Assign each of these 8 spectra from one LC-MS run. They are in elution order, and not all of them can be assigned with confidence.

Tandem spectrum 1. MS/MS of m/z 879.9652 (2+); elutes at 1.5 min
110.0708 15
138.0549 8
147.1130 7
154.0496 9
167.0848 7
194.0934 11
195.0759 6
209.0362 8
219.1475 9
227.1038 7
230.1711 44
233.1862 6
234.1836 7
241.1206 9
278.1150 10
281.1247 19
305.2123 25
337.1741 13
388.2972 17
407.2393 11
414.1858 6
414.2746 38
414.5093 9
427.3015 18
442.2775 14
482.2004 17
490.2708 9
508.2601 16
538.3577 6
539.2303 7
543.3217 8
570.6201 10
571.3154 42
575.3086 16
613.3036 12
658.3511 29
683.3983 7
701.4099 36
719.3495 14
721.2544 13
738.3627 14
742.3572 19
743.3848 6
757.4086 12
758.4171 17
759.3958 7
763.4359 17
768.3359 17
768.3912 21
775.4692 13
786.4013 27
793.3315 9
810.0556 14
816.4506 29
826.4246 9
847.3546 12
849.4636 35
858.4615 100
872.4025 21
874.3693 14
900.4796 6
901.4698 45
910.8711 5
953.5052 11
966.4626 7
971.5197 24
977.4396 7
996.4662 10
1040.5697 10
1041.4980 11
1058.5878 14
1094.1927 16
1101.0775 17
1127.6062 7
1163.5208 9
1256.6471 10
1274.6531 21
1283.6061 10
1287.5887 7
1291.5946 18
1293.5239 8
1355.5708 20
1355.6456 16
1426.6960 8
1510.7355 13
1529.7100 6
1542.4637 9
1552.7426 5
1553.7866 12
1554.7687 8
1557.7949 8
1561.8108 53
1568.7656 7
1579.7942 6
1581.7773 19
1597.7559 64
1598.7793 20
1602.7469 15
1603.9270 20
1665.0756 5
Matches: {"(tmtpro)-HESQ(deam)RDYSK(tmtpro)": "90%"}
Share of listed intensity explained: 16%
Observed mass: 1757.916 Da
Fragment annotation:
- immonium H, 110.07
- a1, 414.27
- b1, 442.28
- y2, 538.36
- a2, 543.32
- b2, 571.32
- b3, 658.35
- y3-H2O, 683.40
- y3, 701.41
- y4, 816.45
- b6-NH3, 1041.50
- b8-NH3, 1291.59

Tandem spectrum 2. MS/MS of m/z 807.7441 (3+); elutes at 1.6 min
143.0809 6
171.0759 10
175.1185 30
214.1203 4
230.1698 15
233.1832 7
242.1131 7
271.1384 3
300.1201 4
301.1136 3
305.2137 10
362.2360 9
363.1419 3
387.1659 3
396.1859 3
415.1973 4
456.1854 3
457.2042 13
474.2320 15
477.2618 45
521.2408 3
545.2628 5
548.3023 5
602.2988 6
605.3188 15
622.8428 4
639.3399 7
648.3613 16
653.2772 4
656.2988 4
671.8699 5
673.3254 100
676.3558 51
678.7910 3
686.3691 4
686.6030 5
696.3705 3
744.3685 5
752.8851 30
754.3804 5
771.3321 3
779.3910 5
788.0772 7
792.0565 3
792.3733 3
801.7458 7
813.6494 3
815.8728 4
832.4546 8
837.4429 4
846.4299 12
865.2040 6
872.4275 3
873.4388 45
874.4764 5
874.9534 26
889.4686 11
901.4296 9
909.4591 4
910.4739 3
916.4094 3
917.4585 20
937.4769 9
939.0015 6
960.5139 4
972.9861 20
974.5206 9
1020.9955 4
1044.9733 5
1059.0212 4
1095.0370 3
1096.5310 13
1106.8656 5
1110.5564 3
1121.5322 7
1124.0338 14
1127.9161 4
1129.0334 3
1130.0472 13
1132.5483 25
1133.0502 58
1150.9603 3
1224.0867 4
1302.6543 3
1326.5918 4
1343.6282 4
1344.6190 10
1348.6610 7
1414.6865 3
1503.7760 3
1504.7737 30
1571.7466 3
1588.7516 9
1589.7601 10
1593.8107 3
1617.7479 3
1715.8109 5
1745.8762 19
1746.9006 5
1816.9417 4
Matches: {"(tmtpro)-GDAGAP(ox)GAP(ox)GGK(tmtpro)GDAGAP(ox)GER": "75%", "other": "25%"}
Observed mass: 2420.210 Da
Fragment annotation:
- internal-P(ox)G-CO, 143.08
- internal-P(ox)G, 171.08
- y1, 175.12
- internal-GAP(ox), 242.11
- internal-P(ox)GE, 300.12
- internal-GDAG, 301.11
- cleaved tag, 305.21
- b1, 362.24
- y4-NH3, 457.20
- y4, 474.23
- b2, 477.26
- y5, 545.26
- b3, 548.30
- y6, 602.30
- b4, 605.32
- y10(2+), 639.34
- a5, 648.36
- y7-NH3, 656.30
- y7, 673.33
- b5, 676.36
- y12(2+), 696.37
- y13-NH3(2+), 744.37
- y13(2+), 752.89
- y8-NH3, 771.33
- y14-H2O(2+), 779.39
- precursor-H2O(3+), 801.75
- b7, 846.43
- y16(2+), 873.44
- b14(2+), 874.95
- a8, 889.47
- b15(2+), 910.47
- b8, 917.46
- y18(2+), 937.48
- b16(2+), 939.00
- y19(2+), 972.99
- b17(2+), 974.52
- y13, 1504.77
- y16, 1745.88
- y17, 1816.94

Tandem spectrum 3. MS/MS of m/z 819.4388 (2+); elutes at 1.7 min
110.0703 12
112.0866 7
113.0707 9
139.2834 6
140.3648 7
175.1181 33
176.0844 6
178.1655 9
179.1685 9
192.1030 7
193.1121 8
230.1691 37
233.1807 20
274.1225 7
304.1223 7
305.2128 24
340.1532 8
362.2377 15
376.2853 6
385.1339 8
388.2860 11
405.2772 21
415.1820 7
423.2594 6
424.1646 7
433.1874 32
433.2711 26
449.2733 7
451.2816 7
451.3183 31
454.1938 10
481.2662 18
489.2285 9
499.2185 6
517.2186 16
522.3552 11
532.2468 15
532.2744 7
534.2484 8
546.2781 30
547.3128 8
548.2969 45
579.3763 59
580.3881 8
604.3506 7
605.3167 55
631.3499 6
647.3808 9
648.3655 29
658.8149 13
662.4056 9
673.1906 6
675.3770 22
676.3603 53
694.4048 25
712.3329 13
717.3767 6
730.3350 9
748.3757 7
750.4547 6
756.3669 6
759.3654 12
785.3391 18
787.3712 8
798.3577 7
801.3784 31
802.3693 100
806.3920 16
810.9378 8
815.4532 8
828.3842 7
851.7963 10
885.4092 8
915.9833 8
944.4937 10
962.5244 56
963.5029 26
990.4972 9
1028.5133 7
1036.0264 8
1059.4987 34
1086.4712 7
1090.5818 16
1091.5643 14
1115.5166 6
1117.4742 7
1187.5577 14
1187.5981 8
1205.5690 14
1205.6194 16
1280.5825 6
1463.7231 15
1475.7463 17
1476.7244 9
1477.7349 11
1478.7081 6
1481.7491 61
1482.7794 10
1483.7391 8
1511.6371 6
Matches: {"(tmtpro)-GAN(deam)GAPGNDGAK(tmtpro)": "99%"}
Share of listed intensity explained: 35%
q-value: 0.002
Observed mass: 1636.863 Da
Fragment annotation:
- cleaved tag, 305.21
- b1, 362.24
- a2, 405.28
- b2, 433.27
- y1, 451.32
- y2, 522.36
- b3, 548.30
- y3, 579.38
- b4, 605.32
- a5, 648.37
- b5, 676.36
- y4, 694.40
- precursor-NH3(2+), 810.94
- y7, 962.52
- b9, 1059.50
- y9, 1090.58
- b11, 1187.56
- y10-H2O, 1187.60
- y10, 1205.62

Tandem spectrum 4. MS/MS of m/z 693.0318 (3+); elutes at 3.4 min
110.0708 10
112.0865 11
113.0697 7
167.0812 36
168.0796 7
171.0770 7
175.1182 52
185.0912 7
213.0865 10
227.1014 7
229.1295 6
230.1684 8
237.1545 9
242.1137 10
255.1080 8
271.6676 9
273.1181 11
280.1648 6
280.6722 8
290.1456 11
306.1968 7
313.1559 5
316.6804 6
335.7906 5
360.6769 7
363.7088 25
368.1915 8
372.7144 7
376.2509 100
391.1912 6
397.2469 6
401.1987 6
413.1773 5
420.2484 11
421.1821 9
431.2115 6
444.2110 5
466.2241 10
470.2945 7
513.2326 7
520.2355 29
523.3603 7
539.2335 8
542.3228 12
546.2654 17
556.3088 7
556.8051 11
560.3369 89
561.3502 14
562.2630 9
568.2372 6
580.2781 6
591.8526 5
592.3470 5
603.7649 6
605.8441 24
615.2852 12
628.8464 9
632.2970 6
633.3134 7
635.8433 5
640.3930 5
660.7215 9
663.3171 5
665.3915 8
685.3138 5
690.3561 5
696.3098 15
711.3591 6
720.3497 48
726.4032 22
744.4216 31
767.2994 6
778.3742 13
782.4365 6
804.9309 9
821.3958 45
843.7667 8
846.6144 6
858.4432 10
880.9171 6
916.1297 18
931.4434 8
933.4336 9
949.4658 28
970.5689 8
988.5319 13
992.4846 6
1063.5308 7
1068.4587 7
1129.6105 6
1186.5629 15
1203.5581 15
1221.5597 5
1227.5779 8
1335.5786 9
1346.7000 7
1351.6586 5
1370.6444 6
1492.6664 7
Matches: {"(tmtpro)-APSPSIN(deam)RQTSIETDR": "85%", "other": "15%"}
Share of listed intensity explained: 49%
Observed mass: 2076.074 Da
Fragment annotation:
- immonium R-NH3, 112.09
- internal-PS-H2O, 167.08
- y1, 175.12
- internal-PS, 185.09
- y2-NH3, 273.12
- y2, 290.15
- y6(2+), 360.68
- b1, 376.25
- y3, 391.19
- internal-TSIE, 431.21
- y8-H2O(2+), 466.22
- y4, 520.24
- b3-H2O, 542.32
- b8-NH3(2+), 556.31
- b3, 560.34
- b9(2+), 628.85
- y5, 633.31
- y6, 720.35
- b5-H2O, 726.40
- b5, 744.42
- y7, 821.40
- y8-H2O, 931.44
- y8, 949.47
- y10-NH3, 1203.56

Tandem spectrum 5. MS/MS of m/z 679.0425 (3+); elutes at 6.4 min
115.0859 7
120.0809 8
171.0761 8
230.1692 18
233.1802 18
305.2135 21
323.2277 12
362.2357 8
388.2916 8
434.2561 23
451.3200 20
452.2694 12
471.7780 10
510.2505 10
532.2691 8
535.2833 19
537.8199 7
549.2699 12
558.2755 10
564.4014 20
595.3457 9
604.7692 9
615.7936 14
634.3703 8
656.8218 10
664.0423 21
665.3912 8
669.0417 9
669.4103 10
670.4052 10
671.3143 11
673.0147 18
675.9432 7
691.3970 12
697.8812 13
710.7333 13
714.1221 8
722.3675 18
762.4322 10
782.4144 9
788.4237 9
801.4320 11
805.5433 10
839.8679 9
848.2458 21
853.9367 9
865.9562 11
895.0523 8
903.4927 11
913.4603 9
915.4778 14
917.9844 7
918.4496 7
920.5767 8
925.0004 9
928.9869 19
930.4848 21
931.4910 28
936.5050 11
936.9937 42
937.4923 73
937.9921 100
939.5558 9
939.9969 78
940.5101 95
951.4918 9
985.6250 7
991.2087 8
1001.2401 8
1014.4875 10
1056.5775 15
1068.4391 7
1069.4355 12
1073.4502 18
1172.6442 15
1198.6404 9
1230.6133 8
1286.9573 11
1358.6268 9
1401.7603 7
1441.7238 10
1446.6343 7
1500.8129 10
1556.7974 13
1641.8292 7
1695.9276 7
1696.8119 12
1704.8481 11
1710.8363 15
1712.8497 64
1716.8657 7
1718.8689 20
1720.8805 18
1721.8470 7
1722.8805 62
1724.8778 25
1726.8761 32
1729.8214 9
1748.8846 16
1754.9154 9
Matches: {"(tmtpro)-ETVQTTEDQILK(tmtpro) with a sodium ion in place of a proton (+21.982 Da) (unlocalised)": "40%", "other": "60%"}
Observed mass: 2034.106 Da
Fragment annotation:
- cleaved tag, 305.21
- b1, 434.26
- y1, 451.32
- y5-NH3(2+), 452.27
- y2, 564.40
- b3, 634.37
- b4, 762.43
- y11(2+), 801.43
- y4, 805.54
- y5, 920.58
- y7, 1172.64
- b9, 1358.63
- y9, 1401.76
- y10, 1500.81

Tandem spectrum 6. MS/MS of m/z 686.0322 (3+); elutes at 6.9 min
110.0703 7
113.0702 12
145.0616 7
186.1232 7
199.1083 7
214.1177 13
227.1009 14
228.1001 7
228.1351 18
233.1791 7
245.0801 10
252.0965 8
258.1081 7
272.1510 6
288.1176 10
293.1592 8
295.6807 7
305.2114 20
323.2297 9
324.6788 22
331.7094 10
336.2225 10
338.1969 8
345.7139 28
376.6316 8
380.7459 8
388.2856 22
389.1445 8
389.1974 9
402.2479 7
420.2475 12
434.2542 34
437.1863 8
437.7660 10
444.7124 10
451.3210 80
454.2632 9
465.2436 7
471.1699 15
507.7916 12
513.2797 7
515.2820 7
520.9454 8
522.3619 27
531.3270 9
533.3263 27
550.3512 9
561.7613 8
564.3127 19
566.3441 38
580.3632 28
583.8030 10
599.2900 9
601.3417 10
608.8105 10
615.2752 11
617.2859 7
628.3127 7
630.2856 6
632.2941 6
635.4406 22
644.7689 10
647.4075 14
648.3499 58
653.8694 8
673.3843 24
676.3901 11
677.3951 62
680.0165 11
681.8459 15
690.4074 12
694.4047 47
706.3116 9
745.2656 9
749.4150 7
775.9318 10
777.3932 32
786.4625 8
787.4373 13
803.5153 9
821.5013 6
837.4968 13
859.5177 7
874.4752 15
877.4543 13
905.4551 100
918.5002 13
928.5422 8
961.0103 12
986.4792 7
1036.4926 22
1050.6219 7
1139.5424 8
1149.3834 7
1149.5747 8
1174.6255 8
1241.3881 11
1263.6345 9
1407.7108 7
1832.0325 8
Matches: {"(tmtpro)-EVDEQMLNVQN(deam)K(tmtpro)": "99%"}
Share of listed intensity explained: 35%
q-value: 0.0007
Observed mass: 2055.075 Da
Fragment annotation:
- cleaved tag, 305.21
- b1, 434.25
- y1, 451.32
- y5(2+), 454.26
- b2, 533.33
- y2, 566.34
- b3, 648.35
- y3-H2O, 676.39
- y3, 694.40
- b4, 777.39
- a5, 877.45
- b5, 905.46
- b6, 1036.49
- b7, 1149.57
- b8, 1263.63

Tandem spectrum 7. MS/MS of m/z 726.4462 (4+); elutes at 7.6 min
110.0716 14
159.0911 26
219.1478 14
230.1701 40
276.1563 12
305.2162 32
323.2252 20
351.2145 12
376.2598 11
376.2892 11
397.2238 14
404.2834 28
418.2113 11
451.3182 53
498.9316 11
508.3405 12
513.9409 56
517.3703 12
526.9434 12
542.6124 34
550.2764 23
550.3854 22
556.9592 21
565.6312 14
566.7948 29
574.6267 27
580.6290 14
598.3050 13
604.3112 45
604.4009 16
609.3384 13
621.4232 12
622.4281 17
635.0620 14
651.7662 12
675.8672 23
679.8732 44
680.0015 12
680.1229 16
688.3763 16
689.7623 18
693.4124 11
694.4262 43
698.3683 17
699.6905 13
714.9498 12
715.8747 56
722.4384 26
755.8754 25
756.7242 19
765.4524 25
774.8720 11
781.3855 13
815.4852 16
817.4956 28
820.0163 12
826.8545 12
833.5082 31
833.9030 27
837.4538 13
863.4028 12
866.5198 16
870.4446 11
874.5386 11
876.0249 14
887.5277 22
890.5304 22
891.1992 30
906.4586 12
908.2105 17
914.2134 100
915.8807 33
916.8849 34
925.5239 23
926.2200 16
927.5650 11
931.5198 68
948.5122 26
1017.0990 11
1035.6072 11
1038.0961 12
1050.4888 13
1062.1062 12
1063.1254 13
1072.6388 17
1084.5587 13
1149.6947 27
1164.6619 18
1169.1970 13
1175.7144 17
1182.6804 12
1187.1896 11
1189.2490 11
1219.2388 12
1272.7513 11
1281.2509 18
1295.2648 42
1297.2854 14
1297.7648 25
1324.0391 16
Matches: {"(tmtpro)-VLSPADK(tmtpro)TNVK(tmtpro)AAWGK(tmtpro) via the M+1 peak": "99%"}
Share of listed intensity explained: 17%
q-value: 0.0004
Observed mass: 2901.756 Da (M+1 peak)
Fragment annotation:
- immonium W, 159.09
- cleaved tag, 305.22
- a1, 376.29
- b1, 404.28
- y1, 451.32
- y2, 508.34
- b2, 517.37
- b3, 604.40
- y3, 694.43
- y4, 765.45
- b10(2+), 817.50
- y15(3+), 833.51
- b6, 887.53
- y13(2+), 1149.69

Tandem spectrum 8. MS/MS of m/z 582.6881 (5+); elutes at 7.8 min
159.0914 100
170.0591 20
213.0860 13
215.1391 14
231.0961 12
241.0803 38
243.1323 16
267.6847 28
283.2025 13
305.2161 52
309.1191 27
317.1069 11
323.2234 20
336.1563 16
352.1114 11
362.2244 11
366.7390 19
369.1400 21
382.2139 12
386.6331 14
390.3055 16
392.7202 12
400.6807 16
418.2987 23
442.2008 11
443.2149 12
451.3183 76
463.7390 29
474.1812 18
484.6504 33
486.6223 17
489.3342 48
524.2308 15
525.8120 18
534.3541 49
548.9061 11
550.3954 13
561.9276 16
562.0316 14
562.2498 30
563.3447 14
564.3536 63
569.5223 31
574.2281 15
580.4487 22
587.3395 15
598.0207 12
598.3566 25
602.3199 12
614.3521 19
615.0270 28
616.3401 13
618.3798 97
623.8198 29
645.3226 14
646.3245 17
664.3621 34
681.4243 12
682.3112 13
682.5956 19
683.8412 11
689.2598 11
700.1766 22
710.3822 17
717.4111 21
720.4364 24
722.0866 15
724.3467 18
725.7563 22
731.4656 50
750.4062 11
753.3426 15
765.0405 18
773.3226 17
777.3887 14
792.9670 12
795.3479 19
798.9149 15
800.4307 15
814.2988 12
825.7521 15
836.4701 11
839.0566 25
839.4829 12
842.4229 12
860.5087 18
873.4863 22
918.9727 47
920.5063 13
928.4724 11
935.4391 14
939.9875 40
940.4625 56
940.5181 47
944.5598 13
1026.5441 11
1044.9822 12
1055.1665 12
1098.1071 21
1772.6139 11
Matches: {"(tmtpro)-IAELEEEQSQGSTTNSDWM(ox)K(tmtpro) via the M+2 peak": "85%", "other": "15%"}
Share of listed intensity explained: 28%
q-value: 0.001
Observed mass: 2908.404 Da (M+2 peak)
Fragment annotation:
- immonium W, 159.09
- cleaved tag, 305.22
- internal-NSD, 317.11
- a1, 390.31
- y3(2+), 392.72
- b1, 418.30
- internal-AELE, 443.21
- y1, 451.32
- internal-EEQS, 474.18
- b2, 489.33
- y2-CH4SO, 534.35
- y2, 598.36
- b3, 618.38
- y3-CH4SO, 720.44
- b4, 731.47
- b5, 860.51

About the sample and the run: Organism of origin: Homo sapiens. The sample was digested using trypsin. Instrument used: Orbitrap Astral. Fragmentation used: HCD.